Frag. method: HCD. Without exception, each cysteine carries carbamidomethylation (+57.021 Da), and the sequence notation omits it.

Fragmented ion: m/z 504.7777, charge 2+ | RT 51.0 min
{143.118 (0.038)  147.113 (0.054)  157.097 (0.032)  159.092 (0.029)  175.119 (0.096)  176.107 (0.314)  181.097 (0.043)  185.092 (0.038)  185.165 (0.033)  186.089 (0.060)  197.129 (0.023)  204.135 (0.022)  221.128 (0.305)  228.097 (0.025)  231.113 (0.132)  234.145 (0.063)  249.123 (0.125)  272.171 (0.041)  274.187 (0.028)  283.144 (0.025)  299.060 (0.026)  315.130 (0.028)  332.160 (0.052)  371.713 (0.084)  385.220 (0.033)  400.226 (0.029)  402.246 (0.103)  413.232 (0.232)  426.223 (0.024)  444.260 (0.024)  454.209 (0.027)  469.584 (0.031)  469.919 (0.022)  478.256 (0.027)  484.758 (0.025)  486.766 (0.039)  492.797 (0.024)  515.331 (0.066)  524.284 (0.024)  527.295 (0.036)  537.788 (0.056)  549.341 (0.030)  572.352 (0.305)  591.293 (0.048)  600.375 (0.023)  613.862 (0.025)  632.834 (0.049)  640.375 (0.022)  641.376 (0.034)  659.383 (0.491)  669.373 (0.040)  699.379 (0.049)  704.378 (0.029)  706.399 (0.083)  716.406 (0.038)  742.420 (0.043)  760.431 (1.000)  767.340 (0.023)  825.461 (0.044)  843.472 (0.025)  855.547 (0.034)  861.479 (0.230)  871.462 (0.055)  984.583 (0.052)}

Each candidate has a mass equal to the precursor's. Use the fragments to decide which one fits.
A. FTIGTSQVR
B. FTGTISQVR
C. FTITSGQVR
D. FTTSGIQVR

FTTSGIQVR (D). Matched b and y fragment ions: 6 for A, 6 for B, 6 for C and 9 for D.

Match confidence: near certain
Labelled peaks: y1+ 175.12, a2+ 221.13, b2-H2O+ 231.11, b2+ 249.12, y2+ 274.19, b3-H2O+ 332.16, y7-H2O++ 371.71, y3-NH3+ 385.22, y3+ 402.25, y4+ 515.33, y5+ 572.35, y6-H2O+ 641.38, y6+ 659.38, y7-H2O+ 742.42, y7+ 760.43, y8-H2O+ 843.47, y8+ 861.48